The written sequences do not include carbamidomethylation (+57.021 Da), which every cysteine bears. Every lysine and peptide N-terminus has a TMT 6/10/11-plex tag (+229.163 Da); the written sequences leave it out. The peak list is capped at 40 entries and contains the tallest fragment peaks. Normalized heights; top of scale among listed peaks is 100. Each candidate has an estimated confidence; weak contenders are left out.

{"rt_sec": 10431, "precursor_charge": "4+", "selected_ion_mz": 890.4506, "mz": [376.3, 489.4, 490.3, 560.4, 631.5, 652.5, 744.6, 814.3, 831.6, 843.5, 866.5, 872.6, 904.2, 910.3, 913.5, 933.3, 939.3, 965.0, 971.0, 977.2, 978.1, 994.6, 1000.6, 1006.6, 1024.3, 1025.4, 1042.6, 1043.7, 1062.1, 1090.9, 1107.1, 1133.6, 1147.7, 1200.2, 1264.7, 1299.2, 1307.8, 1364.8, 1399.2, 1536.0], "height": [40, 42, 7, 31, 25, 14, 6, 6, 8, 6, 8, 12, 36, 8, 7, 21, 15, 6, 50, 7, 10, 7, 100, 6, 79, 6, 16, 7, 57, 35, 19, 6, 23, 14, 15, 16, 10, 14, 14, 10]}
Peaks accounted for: y1 = 376.3 | y2 = 489.4 | y3 = 560.4 | y4 = 631.5 | y5 = 744.6 | y6 = 831.6 | b9 = 1147.7 | b14²⁺ = 913.5 | b15²⁺ = 978.1 | b16²⁺ = 1042.6 | b17²⁺ = 1107.1 | b19²⁺ = 1200.2 | b20²⁺ = 1264.7 | b22²⁺ = 1364.8 | b26²⁺ = 1536.0 | b21-H2O²⁺ = 1299.2 | b23-H2O²⁺ = 1399.2 | y2 M+1 = 490.3
Possible identities: {"GLSASYLEPDRYDEEEEGEESISLAAIK": "firm"}
Intensity explained: 39%; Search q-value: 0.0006; From protein: RNA polymerase-associated protein LEO1 (LEO1, Q8WVC0); Precursor neutral mass: 3557.773 Da

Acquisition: Organism: Homo sapiens. The sample: run type: fraction series; strain: Jurkat; material: cells; health: T-cell acute lymphoblastic leukemia cell line; time: 4 hours; tmt channels: vehicle (DMSO) x3, ALV1 1 µM, ALV2 1 µM; fraction: 15. Protein cleavage by trypsin. MS instrument: Orbitrap Fusion Lumos | fragmentation: CID. Low-resolution MS/MS; allow 0.5 m/z on fragment masses.